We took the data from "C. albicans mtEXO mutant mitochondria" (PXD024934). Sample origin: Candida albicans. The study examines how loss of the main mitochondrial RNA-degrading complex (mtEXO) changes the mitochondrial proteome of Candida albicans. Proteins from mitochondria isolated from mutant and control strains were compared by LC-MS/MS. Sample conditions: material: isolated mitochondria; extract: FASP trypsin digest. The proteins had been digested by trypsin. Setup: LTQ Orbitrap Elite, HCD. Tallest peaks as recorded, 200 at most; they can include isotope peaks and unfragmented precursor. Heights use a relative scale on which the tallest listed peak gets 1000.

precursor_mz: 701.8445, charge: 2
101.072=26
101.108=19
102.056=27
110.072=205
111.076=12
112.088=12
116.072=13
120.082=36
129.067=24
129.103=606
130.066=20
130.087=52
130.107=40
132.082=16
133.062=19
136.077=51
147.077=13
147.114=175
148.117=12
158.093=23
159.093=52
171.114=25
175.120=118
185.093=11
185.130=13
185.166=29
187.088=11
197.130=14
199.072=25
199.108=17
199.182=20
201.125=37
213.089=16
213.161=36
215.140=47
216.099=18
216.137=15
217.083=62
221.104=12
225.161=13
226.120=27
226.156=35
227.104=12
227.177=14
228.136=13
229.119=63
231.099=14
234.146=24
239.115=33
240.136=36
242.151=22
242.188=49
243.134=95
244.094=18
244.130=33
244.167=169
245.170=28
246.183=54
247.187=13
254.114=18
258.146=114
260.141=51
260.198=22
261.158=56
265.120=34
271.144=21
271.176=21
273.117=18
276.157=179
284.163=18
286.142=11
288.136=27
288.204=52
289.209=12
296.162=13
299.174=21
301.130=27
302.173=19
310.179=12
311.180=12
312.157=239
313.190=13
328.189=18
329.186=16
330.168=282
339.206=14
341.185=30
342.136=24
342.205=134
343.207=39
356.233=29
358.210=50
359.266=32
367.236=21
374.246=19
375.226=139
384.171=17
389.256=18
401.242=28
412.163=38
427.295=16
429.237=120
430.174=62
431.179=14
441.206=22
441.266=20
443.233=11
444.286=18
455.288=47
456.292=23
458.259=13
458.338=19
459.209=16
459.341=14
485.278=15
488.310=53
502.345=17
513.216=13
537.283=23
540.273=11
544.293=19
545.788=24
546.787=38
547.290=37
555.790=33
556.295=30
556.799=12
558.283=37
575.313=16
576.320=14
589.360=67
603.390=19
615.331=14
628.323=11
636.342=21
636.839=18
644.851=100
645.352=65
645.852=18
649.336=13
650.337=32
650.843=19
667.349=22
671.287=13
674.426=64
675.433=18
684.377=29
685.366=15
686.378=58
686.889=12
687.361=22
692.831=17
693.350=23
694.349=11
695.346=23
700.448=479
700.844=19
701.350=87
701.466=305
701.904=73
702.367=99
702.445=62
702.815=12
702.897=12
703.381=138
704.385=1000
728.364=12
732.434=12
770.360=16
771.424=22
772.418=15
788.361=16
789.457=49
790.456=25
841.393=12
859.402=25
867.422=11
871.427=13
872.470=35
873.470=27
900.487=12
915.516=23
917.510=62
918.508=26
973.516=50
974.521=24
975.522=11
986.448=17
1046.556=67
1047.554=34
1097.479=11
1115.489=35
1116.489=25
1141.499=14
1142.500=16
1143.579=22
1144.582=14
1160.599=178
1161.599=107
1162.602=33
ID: EYHTTGVAWNPK
Assignment confidence: 0.99
Theoretical neutral mass: 1401.6677 Da | Precursor error: +4.8 ppm | Share of listed intensity explained: 23% | Backbone bonds with an ion: 9 of 11 | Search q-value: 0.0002 | Residues whose order the peaks leave open: E1-Y2, G6-V7
Annotation: 101.11 immonium K | 102.06 a1 | 110.07 immonium H | 111.08 immonium H isotope | 129.10 y1-H2O | 130.09 y1-NH3 | 130.11 y1-H2O isotope | 136.08 immonium Y | 147.11 y1 | 148.12 y1 isotope | 159.09 immonium W | 226.16 y2-H2O | 244.17 y2 | 245.17 y2 isotope | 265.12 a2 | 341.19 y3-NH3 | 358.21 y3 | 412.16 b3-H2O | 430.17 b3 | 431.18 b3 isotope | 513.22 b4-H2O | 544.29 y4 | 546.79 y10-H2O++ | 547.29 y10-H2O++ isotope | 555.79 y10++ | 556.30 y10++ isotope | 556.80 y10++ 2nd isotope | 615.33 y5 | 628.32 y11-H2O++ | 671.29 b6-H2O | 770.36 b7-H2O | 771.42 y7 | 788.36 b7 | 841.39 b8-H2O | 859.40 b8 | 872.47 y8 | 873.47 y8 isotope | 973.52 y9 | 974.52 y9 isotope | 975.52 y9 2nd isotope | 1142.50 b10-NH3
Further peaks fit a co-eluting peptide: IKNEQDATLTLR/2 at m/z 701.39, with 175.12 y1 | 242.19 b2 | 288.20 y2 | 356.23 b3 | 389.26 y3 | 485.28 b4 | 603.39 y5 | 674.43 y6 | 728.36 b6 | 789.46 y7 | 917.51 y8 | 1046.56 y9 | 1160.60 y10